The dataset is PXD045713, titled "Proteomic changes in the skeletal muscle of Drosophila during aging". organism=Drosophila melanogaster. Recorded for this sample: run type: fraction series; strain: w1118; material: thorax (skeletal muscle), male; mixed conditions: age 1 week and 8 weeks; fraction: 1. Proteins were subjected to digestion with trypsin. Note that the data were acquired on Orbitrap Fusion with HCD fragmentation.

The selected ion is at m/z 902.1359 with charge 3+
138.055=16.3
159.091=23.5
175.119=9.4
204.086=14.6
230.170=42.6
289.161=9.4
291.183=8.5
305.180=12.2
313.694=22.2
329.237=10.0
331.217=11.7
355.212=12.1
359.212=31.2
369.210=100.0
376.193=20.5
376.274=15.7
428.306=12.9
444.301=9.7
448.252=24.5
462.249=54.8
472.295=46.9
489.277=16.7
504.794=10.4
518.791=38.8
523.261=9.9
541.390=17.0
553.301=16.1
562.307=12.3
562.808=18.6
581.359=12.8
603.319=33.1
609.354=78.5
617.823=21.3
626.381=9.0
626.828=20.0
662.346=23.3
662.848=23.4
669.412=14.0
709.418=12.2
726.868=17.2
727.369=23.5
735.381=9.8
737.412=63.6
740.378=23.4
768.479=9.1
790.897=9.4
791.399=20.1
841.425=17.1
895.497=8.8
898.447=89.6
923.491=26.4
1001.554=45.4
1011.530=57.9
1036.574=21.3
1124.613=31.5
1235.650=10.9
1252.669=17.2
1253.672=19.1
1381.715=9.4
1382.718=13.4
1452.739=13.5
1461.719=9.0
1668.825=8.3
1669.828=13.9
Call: (+229.16)-EIHQWLSEAEQLLGTHNLSGGR
Confidence: secure, 99%
Competing matches: none close
Modifications: a TMT 6/10/11-plex tag on the N-terminus | Molecular formula: C115[13C]4H187N34[15N]O37 | Calculated monoisotopic mass: 2703.3932 Da | Precursor mass error: -2.7 ppm | Intensity explained: 79% | Source protein: Muscle-specific protein 300 kDa (Msp300, M9MRD1) | Residues: 1407-1428
Annotated peaks:
138.055=16.3 unassigned
159.091=23.5 W immonium
175.119=9.4 y(1)
204.086=14.6 unassigned
230.170=42.6 cleaved tag
289.161=9.4 y(3)
291.183=8.5 unassigned
305.180=12.2 b(3)(2+)
313.694=22.2 unassigned
329.237=10.0 unassigned
331.217=11.7 a(1)
355.212=12.1 unassigned
359.212=31.2 b(1)
369.210=100.0 b(4)(2+)
376.193=20.5 y(4)
376.274=15.7 unassigned
428.306=12.9 unassigned
444.301=9.7 a(2)
448.252=24.5 unassigned
462.249=54.8 b(5)(2+)
472.295=46.9 b(2)
489.277=16.7 y(5)
504.794=10.4 unassigned
518.791=38.8 b(6)(2+)
523.261=9.9 unassigned
541.390=17.0 unassigned
553.301=16.1 b(7)-18(2+)
562.307=12.3 b(7)(2+)
562.808=18.6 y(11)(2+)
581.359=12.8 a(3)
603.319=33.1 y(6)
609.354=78.5 b(3)
617.823=21.3 b(8)-18(2+)
626.381=9.0 unassigned
626.828=20.0 b(8)(2+)
662.346=23.3 b(9)(2+)
662.848=23.4 b(9)(2+) iso1
669.412=14.0 unassigned
709.418=12.2 a(4)
726.868=17.2 b(10)(2+)
727.369=23.5 b(10)(2+) iso1
735.381=9.8 unassigned
737.412=63.6 b(4)
740.378=23.4 y(7)
768.479=9.1 unassigned
790.897=9.4 b(11)(2+)
791.399=20.1 y(15)(2+)
841.425=17.1 y(8)
895.497=8.8 a(5)
898.447=89.6 y(9)
923.491=26.4 b(5)
1001.554=45.4 unassigned
1011.530=57.9 y(10)
1036.574=21.3 b(6)
1124.613=31.5 y(11)
1235.650=10.9 unassigned
1252.669=17.2 unassigned
1253.672=19.1 unassigned
1381.715=9.4 y(13)
1382.718=13.4 y(13) iso1
1452.739=13.5 b(10)
1461.719=9.0 unassigned
1668.825=8.3 y(16)
1669.828=13.9 y(16) iso1